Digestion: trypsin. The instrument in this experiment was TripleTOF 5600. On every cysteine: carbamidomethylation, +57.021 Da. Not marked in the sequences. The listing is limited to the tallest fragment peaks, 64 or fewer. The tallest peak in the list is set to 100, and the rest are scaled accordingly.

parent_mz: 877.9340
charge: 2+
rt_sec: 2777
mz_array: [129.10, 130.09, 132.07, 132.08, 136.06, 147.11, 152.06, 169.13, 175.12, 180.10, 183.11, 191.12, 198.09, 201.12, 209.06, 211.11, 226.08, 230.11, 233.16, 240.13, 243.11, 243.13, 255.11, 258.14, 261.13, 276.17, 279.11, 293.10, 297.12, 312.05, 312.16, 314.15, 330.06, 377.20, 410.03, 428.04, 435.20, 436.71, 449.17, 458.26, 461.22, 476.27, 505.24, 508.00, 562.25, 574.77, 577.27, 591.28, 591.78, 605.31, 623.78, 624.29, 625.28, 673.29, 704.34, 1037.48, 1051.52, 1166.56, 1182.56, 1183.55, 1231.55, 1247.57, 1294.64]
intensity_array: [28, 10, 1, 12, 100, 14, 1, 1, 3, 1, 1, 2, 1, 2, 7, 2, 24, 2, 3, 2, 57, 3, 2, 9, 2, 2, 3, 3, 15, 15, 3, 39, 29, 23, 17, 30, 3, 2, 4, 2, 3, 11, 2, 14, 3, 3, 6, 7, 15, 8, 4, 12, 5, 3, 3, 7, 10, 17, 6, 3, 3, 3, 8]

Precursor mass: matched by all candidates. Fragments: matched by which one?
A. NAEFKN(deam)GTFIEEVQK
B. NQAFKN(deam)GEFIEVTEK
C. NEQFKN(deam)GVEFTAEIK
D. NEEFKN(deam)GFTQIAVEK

B, sequence NQAFKN(deam)GEFIEVTEK. b and y ions with a match: 1 for A, 12 for B, 1 for C and 1 for D.

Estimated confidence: 0.99
Peak annotations:
- 243.11: b2
- 314.15: b3
- 129.10: y1-18
- 226.08: b2-17
- 377.20: y3
- 1166.56: y10
- 297.12: b3-17
- 147.11: y1
- 476.27: y4
- 130.09: y1-17
- 1051.52: y9
- 258.14: y2-18
- 605.31: y5
- 1294.64: y11
- 1037.48: b9
- 449.17: N(deam)GEF internal
- 243.13: IE internal
- 704.34: b6
- 574.77: y10-18^2+
- 461.22: b4
- 276.17: FK internal
- 458.26: y4-18
- 201.12: VT internal
- 183.11: VT-18 internal